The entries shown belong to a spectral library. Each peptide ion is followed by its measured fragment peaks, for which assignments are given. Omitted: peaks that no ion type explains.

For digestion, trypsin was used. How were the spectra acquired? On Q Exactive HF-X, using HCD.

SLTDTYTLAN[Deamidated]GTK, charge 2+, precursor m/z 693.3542
129.1044 = 2.4% y1-H2O
130.0881 = 1.3% y1-NH3
136.0779 = 2.6% imm Y
147.1144 = 4.3% y1
173.1308 = 100.0% a2
187.1465 = 2.3% int(LT-CO)
189.0889 = 3.8% int(TD-CO)
199.0741 = 1.4% int(TD-H2O)
201.1259 = 46.2% b2
215.1422 = 3.1% int(LT)
217.0848 = 13.7% int(TD)
237.1264 = 17.5% int(TY-CO)
247.1123 = 1.2% int(TY-H2O)
248.1638 = 2.3% y2
265.1217 = 6.7% int(TY)
284.1631 = 3.3% b3-H2O
287.1763 = 1.1% y3-H2O
300.1226 = 4.8% int(TDT-H2O)
302.1749 = 7.7% b3
305.1857 = 17.3% y3
318.1335 = 8.0% int(TDT)
399.1909 = 3.2% b4-H2O
417.2017 = 3.4% b4
420.2137 = 11.1% y4
473.2433 = 1.7% y5-H2O
476.2501 = 5.1% y9-H2O++
491.2522 = 16.9% y5
500.2434 = 4.2% b5-H2O
518.2543 = 3.4% b5
533.7639 = 1.7% y10-H2O++
584.2874 = 8.4% y11-H2O++
604.3375 = 12.0% y6
640.8275 = 1.1% y12-H2O++
663.3059 = 1.1% b6-H2O
684.3451 = 4.9% p-H2O++
687.3766 = 1.8% y7-H2O
705.3869 = 30.8% y7
868.4515 = 24.4% y8
969.5002 = 22.0% y9
1066.5172 = 3.9% y10-H2O
1084.5303 = 19.2% y10
1167.5676 = 6.3% y11-H2O
1185.5776 = 36.3% y11
Probability: 0.99

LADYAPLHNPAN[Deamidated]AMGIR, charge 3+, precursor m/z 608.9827
110.0730 = 35.2% imm H
136.0773 = 34.5% imm Y
157.1355 = 100.0% a2
175.1210 = 28.7% y1
185.1309 = 70.8% b2
288.2051 = 28.5% y2
300.1577 = 41.7% b3
350.1396 = 28.9% int(ADY)
462.2542 = 14.5% int(PLHN)
541.2714 = 36.3% y10++
547.3120 = 32.6% y5
646.3403 = 80.8% y12++
662.3367 = 19.4% y6
681.8578 = 37.0% y13++
763.3924 = 28.1% y14++
820.9067 = 71.1% y15++
830.4293 = 71.2% y8
856.4190 = 46.0% y16++
944.4782 = 57.0% y9
1081.5291 = 18.1% y10
1291.6730 = 15.6% y12
Probability: 0.98